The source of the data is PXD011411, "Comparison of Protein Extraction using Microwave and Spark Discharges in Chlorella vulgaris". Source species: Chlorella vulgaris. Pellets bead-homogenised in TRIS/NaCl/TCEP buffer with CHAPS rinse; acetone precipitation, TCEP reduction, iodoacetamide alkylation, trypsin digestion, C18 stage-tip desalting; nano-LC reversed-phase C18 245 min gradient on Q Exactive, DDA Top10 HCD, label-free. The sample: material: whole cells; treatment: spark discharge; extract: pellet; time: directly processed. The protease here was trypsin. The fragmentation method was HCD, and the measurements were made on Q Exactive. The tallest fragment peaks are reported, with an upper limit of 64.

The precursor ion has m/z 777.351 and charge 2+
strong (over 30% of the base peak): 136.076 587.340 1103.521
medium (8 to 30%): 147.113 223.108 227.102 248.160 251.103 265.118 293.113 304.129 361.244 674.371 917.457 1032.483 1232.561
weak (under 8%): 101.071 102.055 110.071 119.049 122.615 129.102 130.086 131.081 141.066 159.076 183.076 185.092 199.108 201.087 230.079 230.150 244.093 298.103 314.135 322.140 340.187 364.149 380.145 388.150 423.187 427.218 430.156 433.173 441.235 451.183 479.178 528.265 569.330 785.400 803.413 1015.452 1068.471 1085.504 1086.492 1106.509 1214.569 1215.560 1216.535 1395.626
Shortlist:
- ASYEADNESPELTK, probability 99%
Modifications: none; Calculated mass: 1552.6893 Da; Protein's organism: Chlorella vulgaris; Measured neutral mass: 1552.687 Da; Order not fixed by the main ion series: A1-S2, P10-E11
Explained peaks:
136.08,imm. Y
587.34,y5
1103.52,y10
304.13,b3-H2O
1032.48,y9
674.37,y6
293.11,internal YE
248.16,y2
265.12,internal YE-CO
223.11,internal SY-CO
1232.56,y11
917.46,y8
361.24,y3
147.11,y1
227.10,internal PE
251.10,internal SY
803.41,y7
451.18,b4
129.10,y1-H2O
340.19,internal PEL
159.08,b2
380.15,internal SYE
364.15,internal YEA
130.09,y1-NH3
131.08,a2
322.14,b3
433.17,b4-H2O
102.06,imm. E
201.09,internal EA
423.19,a4
314.14,internal ESP
1086.49,y10-NH3
1395.63,y12
441.24,internal PELT
230.15,y2-H2O
785.40,y7-H2O
141.07,b2-H2O
199.11,internal PE-CO
569.33,y5-H2O
1015.45,y9-NH3
1085.50,y10-H2O
185.09,internal SP
244.09,internal NE
183.08,internal EA-H2O
479.18,internal YEAD
427.22,internal SPEL
430.16,internal EADN
230.08,internal DN